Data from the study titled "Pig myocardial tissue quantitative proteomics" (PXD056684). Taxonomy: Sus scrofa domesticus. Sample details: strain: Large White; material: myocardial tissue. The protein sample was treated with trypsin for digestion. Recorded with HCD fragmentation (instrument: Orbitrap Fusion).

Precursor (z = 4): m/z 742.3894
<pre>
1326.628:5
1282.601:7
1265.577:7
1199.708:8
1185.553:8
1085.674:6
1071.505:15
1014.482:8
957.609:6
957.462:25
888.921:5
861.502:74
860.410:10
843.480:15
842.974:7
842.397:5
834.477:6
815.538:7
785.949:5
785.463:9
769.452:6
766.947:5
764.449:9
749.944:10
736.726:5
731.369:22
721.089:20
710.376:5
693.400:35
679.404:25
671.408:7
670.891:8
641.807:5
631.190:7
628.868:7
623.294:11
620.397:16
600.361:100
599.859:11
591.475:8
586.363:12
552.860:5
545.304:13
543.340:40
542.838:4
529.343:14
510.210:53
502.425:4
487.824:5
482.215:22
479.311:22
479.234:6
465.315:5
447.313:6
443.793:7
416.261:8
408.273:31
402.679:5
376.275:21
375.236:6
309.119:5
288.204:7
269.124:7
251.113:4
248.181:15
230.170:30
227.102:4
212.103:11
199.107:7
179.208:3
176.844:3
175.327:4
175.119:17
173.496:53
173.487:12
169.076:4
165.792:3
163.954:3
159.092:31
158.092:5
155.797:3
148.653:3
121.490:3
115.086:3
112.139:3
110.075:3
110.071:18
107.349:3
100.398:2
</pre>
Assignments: 175.119 y1 +R | 288.204 y2 +I | 416.261 y3 +Q | 545.304 y4 +E | 731.369 y6 +GE | 860.410 y7 +E | 957.462 y8 +P | 479.234 y8^2 | 1014.482 y9 +G | 1071.505 y10 +G | 1185.553 y11 +N | 1282.601 y12 +P | 641.807 y12^2 | 815.538 b3 +(tmt)-K(tmt)ID | 408.273 b3^2 | 443.793 b4^2 +A | 957.609 b5 +A | 479.311 b5^2 | 1085.674 b6 +Q | 543.340 b6^2 | 1199.708 b7 +N | 600.361 b7^2 | 693.400 b8^2 +W | 749.944 b9^2 +L | 785.463 b10^2 +A | 842.974 b11^2 +D | 158.092 y1-17 | 842.397 y7-18 | 1265.577 y12-17 | 199.107 int. PE-28 | 212.103 int. PN | 227.102 int. PE | 269.124 int. PNG | 159.092 imm(W) | 230.170 whole tag
Ranking:
1) (tmt)-K(tmt)IDAAQNWLADPNGGPEGEEQIR (0.99)
Modifications: a TMT 6/10/11-plex tag on the N-terminus and a TMT 6/10/11-plex tag on K1 | Formula: C123[13C]8H206N34[15N]2O42 | Mass error: -0.5 ppm | Share of listed intensity explained: 49% | Backbone bonds with an ion: 19 of 22 | Neutral mass: 2965.528 Da | Residues the ladder does not order: K1-D3, G18-E19